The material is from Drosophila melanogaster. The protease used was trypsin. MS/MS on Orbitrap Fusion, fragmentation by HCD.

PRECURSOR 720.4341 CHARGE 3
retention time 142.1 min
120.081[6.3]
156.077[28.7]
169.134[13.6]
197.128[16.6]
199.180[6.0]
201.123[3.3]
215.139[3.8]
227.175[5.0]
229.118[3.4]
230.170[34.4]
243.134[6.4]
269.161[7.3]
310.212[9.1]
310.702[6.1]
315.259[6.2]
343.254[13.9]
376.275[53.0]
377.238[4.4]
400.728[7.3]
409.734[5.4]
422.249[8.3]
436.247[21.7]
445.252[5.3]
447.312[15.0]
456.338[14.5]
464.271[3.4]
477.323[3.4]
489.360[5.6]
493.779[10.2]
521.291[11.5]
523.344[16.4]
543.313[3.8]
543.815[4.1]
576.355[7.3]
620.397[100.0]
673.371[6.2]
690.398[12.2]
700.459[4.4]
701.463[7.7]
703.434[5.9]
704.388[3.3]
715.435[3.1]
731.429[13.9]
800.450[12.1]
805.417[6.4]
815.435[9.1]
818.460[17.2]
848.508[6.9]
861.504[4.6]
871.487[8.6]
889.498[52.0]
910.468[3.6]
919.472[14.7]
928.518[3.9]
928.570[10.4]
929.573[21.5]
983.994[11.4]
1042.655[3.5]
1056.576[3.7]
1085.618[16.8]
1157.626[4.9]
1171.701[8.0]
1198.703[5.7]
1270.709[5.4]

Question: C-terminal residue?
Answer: Lysine (K)

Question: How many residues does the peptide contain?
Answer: 16 residues.

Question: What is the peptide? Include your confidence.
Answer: (+229.16)-FSGPISAPVLLEVPFK(+229.16), 0.99

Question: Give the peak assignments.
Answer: imm. F (120.081) | int PV-28 (169.134) | int PV (197.128) | int LL-28 (199.180) | int IS (201.123) | int LE-28 (215.139) | int LL (227.175) | int EV (229.118) | cleaved tag (230.170) | int LE (243.134) | int PVL (310.212) | y3^2 (310.702) | y1 (376.275) | b1 (377.238) | b2 (464.271) | b3 (521.291) | y2 (523.344) | y3 (620.397) | a5 (703.434) | b5 (731.429) | b6-18 (800.450) | b6 (818.460) | y5 (848.508) | a7 (861.504) | b7-18 (871.487) | b7 (889.498) | b9 (1085.618) | b10 (1198.703)

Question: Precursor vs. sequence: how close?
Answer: m/z (calc) = 720.4342; error = -0.1 ppm.